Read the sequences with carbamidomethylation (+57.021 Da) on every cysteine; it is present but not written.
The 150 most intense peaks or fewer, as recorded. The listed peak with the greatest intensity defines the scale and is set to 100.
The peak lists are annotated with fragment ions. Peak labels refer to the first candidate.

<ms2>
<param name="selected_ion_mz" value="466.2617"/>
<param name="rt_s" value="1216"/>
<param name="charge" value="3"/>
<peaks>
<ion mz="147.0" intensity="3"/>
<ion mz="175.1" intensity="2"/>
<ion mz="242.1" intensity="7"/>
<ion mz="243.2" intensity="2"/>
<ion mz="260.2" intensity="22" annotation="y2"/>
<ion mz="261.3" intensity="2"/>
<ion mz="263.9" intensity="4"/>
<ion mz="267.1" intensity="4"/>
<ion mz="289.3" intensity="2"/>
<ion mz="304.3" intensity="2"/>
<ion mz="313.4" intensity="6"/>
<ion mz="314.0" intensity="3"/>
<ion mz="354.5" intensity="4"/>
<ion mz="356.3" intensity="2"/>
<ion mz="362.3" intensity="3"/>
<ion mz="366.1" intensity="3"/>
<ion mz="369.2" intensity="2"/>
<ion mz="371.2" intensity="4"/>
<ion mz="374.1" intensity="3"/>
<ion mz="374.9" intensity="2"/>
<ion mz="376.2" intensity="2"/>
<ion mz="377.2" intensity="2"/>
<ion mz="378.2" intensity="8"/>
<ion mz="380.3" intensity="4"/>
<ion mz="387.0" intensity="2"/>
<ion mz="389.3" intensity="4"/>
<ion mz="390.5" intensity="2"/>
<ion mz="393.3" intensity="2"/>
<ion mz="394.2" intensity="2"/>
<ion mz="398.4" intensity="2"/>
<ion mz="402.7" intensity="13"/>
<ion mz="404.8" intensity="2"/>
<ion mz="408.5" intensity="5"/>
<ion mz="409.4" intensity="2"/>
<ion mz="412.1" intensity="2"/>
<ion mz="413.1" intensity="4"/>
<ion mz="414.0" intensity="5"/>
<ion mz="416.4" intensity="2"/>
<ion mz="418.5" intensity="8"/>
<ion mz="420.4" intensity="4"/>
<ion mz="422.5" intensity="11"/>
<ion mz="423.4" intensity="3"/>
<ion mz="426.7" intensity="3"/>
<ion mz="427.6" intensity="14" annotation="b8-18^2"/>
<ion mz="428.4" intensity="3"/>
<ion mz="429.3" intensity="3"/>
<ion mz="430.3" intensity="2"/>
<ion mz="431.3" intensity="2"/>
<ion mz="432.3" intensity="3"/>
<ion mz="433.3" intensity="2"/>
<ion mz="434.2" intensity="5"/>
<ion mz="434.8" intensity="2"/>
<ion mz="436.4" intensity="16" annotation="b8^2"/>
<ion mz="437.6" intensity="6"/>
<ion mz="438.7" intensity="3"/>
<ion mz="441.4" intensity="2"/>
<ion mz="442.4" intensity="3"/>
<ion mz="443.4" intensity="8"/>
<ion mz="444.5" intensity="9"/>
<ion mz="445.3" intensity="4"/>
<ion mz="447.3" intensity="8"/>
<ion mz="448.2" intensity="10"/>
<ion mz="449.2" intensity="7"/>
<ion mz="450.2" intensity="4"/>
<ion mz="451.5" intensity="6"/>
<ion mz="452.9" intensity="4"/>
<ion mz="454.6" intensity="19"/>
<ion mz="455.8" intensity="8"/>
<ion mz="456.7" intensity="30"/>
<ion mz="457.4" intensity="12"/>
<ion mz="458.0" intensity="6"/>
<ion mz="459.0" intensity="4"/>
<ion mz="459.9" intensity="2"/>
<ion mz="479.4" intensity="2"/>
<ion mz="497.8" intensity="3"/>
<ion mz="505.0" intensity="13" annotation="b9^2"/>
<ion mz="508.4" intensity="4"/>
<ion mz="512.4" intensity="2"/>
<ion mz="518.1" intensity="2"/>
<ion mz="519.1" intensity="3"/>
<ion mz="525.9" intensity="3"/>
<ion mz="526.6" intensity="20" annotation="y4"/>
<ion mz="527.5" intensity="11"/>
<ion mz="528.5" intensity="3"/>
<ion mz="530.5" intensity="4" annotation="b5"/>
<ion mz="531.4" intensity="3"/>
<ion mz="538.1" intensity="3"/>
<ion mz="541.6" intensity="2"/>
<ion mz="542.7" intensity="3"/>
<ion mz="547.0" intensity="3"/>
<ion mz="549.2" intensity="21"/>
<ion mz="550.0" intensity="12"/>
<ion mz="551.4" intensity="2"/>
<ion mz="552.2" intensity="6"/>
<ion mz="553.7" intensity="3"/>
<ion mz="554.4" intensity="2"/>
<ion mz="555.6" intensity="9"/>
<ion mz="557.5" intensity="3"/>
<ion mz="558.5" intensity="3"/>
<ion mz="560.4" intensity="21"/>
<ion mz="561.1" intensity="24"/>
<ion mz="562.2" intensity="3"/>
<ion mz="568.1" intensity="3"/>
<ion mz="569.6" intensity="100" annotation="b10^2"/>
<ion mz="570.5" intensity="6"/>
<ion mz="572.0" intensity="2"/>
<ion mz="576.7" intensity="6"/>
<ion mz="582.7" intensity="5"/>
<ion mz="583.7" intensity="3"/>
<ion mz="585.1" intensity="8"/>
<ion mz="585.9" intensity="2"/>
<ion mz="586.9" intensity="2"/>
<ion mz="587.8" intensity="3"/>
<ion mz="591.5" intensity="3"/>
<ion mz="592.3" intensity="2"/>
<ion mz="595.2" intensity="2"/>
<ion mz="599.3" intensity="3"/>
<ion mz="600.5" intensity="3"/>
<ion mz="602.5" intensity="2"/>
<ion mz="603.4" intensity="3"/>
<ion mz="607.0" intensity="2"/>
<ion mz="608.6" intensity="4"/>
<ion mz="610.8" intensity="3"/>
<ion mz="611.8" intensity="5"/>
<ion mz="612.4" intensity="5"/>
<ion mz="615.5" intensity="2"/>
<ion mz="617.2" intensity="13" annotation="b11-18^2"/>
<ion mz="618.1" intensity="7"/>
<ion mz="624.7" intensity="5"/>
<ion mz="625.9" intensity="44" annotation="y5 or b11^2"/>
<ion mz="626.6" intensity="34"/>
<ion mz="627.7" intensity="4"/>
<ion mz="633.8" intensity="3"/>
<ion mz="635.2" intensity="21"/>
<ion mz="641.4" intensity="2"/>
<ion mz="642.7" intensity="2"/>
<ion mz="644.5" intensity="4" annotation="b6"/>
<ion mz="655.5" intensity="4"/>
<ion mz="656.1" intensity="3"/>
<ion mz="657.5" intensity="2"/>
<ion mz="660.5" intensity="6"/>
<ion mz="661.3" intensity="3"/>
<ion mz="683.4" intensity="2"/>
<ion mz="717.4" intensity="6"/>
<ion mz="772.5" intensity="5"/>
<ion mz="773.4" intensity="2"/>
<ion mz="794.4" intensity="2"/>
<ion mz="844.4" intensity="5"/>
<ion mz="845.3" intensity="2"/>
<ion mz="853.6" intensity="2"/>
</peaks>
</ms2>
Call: SGAKWNKVHELK - confident
Theoretical neutral mass: 1395.7623 Da
Order taken from the database: S1-W5, K7-V8, L11-K12

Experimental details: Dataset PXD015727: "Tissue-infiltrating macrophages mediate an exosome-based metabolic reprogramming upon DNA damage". The sample comes from Mus musculus. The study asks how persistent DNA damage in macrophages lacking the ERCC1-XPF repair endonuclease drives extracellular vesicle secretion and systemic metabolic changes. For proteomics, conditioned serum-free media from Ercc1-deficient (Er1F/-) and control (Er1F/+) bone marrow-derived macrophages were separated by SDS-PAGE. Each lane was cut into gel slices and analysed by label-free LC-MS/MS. Sample details: run type: fraction series; material: bone marrow-derived macrophage conditioned medium; medium: serum-free medium; time: 24 hours culture; extract: SDS-PAGE gel slices, in-gel trypsin digest. The proteins were cleaved with trypsin. MS/MS acquired on LTQ Orbitrap. Low-resolution MS/MS; allow 0.5 m/z on fragment masses.